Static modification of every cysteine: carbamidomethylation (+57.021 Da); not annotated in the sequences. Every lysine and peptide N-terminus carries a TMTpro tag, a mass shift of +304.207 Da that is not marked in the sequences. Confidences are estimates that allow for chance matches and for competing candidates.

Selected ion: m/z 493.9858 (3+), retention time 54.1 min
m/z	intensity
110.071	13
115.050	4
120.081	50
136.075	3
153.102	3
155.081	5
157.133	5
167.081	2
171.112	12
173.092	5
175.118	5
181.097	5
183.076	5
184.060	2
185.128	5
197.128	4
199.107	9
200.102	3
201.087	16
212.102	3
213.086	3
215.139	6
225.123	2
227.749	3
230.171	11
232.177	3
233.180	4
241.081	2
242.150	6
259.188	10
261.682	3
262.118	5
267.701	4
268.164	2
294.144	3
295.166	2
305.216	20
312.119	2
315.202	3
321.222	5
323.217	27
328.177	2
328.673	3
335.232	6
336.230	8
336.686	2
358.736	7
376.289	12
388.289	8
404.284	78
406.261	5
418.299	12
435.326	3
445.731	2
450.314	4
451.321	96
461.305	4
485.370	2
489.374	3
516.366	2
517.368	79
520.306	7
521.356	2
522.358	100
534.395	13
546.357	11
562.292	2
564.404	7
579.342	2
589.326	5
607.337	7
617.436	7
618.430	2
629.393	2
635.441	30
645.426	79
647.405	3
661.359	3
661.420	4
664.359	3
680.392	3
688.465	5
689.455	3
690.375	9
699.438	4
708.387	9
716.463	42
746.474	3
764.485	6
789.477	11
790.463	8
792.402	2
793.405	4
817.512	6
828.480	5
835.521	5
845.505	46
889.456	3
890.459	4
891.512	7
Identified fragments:
451.321 → y1
522.358 → y2
261.682 → y2 2+
635.441 → y3
764.485 → y4
835.521 → y5
404.284 → b1
517.368 → b2
645.426 → b3
716.463 → b4
845.505 → b5
746.474 → y4-H2O
817.512 → y5-H2O
699.438 → b4-NH3
828.480 → b5-NH3
376.289 → a1
489.374 → a2
617.436 → a3
688.465 → a4
157.133 → internal LA-CO
173.092 → internal AE-CO
183.076 → internal AE-H2O
185.128 → internal LA
200.102 → internal QA
201.087 → internal AE
242.150 → internal LQ
305.216 → cleaved tag
ID: VLQAELAK (confidence 0.99)
Theoretical neutral mass: 1478.9318 Da
Intensity explained: 61%
Cleavages seen: 7 of 7
Taxon: Homo sapiens
Measured neutral mass: 1478.936 Da
Order taken from the database: none

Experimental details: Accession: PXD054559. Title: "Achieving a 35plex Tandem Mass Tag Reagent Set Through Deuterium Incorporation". Origin (species): Homo sapiens. Sample details: material: cells. Enzymatic digestion was performed using trypsin. Fragmentation by HCD.